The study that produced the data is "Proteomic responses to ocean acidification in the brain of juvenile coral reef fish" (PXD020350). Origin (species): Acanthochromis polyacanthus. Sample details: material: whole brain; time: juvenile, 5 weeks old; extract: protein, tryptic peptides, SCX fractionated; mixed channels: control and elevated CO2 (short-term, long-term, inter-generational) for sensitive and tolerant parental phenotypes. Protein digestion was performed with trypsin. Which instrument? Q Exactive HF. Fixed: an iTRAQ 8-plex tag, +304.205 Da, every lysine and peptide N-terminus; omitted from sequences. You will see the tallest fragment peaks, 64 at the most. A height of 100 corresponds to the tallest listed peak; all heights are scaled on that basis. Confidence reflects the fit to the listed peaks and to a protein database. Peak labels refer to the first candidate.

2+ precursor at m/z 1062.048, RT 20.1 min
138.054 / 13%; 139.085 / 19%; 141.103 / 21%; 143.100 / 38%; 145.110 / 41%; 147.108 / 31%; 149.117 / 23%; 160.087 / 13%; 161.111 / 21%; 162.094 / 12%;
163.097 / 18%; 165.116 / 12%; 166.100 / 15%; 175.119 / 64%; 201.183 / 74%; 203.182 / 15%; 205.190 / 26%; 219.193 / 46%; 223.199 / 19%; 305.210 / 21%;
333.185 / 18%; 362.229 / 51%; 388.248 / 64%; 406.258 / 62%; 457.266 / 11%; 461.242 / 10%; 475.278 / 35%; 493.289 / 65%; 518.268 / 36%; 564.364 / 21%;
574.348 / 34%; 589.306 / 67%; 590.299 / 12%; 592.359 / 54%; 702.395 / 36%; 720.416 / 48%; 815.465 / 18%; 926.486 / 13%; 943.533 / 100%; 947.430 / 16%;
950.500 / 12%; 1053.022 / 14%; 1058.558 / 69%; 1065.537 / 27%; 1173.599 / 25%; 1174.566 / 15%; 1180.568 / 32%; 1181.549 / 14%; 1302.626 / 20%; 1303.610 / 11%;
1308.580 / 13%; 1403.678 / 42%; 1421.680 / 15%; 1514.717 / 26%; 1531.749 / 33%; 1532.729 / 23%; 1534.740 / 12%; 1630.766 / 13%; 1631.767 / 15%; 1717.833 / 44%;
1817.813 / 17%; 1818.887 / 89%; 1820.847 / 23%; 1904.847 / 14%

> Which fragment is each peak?
y1 +R	175.119
y3 +SA	333.185
y4 +Q	461.242
y5 +G	518.268
y6 +A	589.306
y7 +I	702.395
y8 +L	815.465
y9 +Q	943.533
y10 +D	1058.558
y11 +D	1173.599
y12 +E	1302.626
y13 +T	1403.678
y14 +Q	1531.749
y16 +SV	1717.833
b1 +T	406.258
b2 +S	493.289
b3 +V	592.359
b4 +Q	720.416
b6 +TE	950.500
b7 +D	1065.537
b8 +D	1180.568
b10 +QL	1421.680
y14-NH3	1514.717
b2-H2O	475.278
b3-H2O	574.348
a3	564.364
p-H2O++	1053.022
whole tag	305.210

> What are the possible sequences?
TSVQTEDDQLIAGQSAR
Probability: 99%